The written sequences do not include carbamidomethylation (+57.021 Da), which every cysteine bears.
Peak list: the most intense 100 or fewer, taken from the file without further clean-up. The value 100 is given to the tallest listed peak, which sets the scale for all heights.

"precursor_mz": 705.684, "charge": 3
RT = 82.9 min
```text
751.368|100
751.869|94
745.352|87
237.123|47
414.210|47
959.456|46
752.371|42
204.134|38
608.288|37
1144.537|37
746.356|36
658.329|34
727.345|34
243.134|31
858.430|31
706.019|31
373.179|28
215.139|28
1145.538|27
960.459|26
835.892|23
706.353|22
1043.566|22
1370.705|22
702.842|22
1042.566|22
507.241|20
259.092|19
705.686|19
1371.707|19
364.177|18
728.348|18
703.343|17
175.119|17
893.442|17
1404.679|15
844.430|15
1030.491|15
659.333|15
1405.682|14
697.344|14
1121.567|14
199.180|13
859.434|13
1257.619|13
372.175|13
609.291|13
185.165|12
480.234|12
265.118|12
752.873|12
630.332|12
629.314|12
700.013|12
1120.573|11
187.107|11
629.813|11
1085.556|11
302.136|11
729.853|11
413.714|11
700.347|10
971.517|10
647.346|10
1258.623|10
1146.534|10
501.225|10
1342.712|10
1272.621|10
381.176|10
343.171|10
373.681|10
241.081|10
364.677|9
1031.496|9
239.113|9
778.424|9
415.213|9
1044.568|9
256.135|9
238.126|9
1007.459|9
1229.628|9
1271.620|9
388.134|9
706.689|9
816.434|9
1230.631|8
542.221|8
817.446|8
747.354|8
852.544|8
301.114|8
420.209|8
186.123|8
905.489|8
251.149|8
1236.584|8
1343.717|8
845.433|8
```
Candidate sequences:
1) RGEAPFSVDANLLHTSSEGK | 0.99
Mods: none
Chemical formula: C90H143N27O32
Theoretical neutral mass: 2114.0392 Da
Cleavages seen: 14 of 19
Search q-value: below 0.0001
Source protein: Argininosuccinate synthase (argG, Q5LWG3)
Residues whose order the peaks leave open: R1-E3, S7-V8, S17-E18, G19-K20
Annotation: 414.210 b4 | 959.456 b9 | 204.134 y2 | 608.288 y6 | 1144.537 b11 | 658.329 b6 | 727.345 b7-H2O | 858.430 y8 | 706.019 parent 3+ 13C | 1145.538 b11 13C | 960.459 b9 13C | 706.353 parent 3+ 13C2 | 1370.705 b13 | 507.241 y5 | 705.686 parent 3+ | 1371.707 b13 13C | 364.177 b7-H2O 2+ | 728.348 b7-H2O 13C | 844.430 b8 | 1030.491 b10 | 659.333 b6 13C | 859.434 y8 13C | 1257.619 b12 | 609.291 y6 13C | 480.234 b9 2+ | 630.332 a6 | 629.314 b12 2+ | 700.013 parent-NH3 3+ | 187.107 y2-NH3 | 629.813 b12 2+ 13C | 1085.556 y10 | 302.136 internal SVD | 413.714 b8-H2O 2+ | 700.347 parent-NH3 3+ 13C | 971.517 y9 | 1258.623 b12 13C | 1146.534 b11 13C2 | 1342.712 a13 | 1272.621 y12 13C | 343.171 b3 | 364.677 b7-H2O 2+ 13C | 1031.496 b10 13C | 239.113 internal HT | 415.213 b4 13C | 256.135 b5 2+ | 1229.628 a12 | 1271.620 y12 | 706.689 parent 3+ 13C3 | 816.434 a8 | 1230.631 a12 13C | 301.114 internal DAN | 420.209 y4 | 186.123 y2-H2O | 251.149 internal LH | 1343.717 a13 13C | 845.433 b8 13C
Likely co-fragmented peptide: LEEELPPADTDELTQMKR/3 at m/z 705.68, with 175.119 y1 | 243.134 b2 | 372.175 b3 | 905.489 y7 | 1121.567 y9 | 1236.584 y10 | 1404.679 y12

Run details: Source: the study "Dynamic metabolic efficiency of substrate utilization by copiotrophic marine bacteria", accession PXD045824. The study covers Alteromonas macleodii and Ruegeria pomeroyi DSS-3. The proteins had been digested by trypsin. MS used: Orbitrap Fusion.